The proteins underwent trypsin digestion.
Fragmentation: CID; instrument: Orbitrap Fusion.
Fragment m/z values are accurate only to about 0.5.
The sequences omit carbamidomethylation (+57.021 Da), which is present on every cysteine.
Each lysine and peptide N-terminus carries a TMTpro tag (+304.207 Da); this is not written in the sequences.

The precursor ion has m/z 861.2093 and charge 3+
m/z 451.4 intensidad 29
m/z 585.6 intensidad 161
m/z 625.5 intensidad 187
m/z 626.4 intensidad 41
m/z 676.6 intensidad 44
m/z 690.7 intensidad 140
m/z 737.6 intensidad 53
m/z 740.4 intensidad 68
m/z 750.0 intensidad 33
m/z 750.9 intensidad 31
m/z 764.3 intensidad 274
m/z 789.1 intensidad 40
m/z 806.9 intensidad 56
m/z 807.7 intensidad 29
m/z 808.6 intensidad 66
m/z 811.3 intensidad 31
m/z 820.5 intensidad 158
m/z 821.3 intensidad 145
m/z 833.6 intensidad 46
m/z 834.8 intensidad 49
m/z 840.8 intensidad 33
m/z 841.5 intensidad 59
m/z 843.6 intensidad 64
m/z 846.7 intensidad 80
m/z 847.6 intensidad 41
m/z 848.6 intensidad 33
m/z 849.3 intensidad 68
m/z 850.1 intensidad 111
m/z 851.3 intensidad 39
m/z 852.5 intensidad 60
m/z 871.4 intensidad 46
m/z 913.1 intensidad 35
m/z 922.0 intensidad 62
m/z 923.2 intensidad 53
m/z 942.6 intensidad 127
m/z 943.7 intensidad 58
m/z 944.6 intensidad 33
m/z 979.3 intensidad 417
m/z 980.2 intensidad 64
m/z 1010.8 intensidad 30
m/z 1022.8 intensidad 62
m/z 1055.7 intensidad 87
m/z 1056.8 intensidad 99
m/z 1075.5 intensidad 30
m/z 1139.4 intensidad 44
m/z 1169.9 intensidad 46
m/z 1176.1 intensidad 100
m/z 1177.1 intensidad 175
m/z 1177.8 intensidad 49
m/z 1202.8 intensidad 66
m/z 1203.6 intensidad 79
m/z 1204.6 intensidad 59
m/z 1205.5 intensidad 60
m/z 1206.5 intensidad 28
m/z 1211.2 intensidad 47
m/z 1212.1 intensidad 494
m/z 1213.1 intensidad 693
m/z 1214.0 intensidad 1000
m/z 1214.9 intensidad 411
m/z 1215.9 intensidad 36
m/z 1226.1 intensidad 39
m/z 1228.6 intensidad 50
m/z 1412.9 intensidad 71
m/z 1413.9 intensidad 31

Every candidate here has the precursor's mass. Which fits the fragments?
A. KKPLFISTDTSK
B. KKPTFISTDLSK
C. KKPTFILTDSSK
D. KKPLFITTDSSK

D (KKPLFITTDSSK).

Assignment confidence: almost certain, 99%
What each peak is:
y1 451.4
b2^2+ 585.6
y3 625.5
y3 isotope 626.4
b4^2+ 690.7
b1 737.6
y4 740.4
b5^2+ 764.3
b6^2+ 820.5
y5 841.5
b7^2+ 871.4
y6 942.6
y6 isotope 943.7
b9^2+ 979.3
b10^2+ 1022.8
y7 1055.7
b2 1169.9
y8 1202.8
y10 1412.9
y10 isotope 1413.9